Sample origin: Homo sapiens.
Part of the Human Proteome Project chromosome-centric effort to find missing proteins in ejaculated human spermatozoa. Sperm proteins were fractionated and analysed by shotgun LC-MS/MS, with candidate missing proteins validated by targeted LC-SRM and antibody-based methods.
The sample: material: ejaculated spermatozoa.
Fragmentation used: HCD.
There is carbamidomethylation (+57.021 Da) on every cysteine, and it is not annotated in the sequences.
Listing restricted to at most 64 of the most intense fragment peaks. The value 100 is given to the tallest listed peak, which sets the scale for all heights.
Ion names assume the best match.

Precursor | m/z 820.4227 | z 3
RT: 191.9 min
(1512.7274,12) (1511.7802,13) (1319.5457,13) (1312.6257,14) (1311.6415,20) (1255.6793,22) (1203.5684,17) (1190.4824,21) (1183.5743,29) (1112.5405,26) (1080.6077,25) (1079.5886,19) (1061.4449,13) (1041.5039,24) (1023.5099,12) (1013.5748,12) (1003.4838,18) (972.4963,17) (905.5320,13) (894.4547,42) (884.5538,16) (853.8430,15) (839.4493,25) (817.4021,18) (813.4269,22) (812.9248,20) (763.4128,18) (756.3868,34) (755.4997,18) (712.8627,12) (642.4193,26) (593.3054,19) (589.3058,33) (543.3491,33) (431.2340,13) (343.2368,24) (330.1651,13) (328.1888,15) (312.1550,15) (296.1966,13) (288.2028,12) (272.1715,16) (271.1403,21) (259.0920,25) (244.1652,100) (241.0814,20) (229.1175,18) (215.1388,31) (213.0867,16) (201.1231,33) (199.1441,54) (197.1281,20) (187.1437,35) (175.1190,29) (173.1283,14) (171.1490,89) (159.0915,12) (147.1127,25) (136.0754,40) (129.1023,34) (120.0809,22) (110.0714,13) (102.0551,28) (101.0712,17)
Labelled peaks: Imm-Q = 101.07, Imm-E = 102.06, Imm-H = 110.07, Imm-Y = 136.08, a2 = 171.15, y1 = 175.12, b2 = 199.14, int(QAA) = 271.14, b3 = 328.19, y4 = 431.23, y6 = 589.31, y14 2+ = 712.86, y15 2+ = 756.39, y16 2+ = 812.92, y16 2+ isotope = 813.43, b8-H2O = 817.40, y8 = 839.45, y17 2+ = 894.45, y19 2+ = 972.50, y10-H2O = 1023.51, y10 = 1041.50, y11 = 1112.54, y12 = 1183.57, y13 = 1311.64, y15 = 1511.78
Interpretation: VVESTGVYLSIQAASDHISAGAQR
Posterior probability: 99%
PTMs: none
Chemical formula: C105H171N31O37
Theoretical neutral mass: 2458.2452 Da
Precursor mass error: +0.4 ppm
Matched intensity: 44%
Bonds covered: 15 of 23
Observed mass: 2458.246 Da
Residues the ladder does not order: S4-T5, G6-V7, S15-D16, H17-I18, S19-A20, G21-Q23
Likely co-fragmented peptide: LTDMERGEEEEEEELVTVVPK, 3+, precursor 821.06. Ions: y1 = 147.11, b2 = 215.14, y2 = 244.17, b3 = 330.17, y3 = 343.24, y5 = 543.35, y6 = 642.42, y7 = 755.50, b11 = 1319.55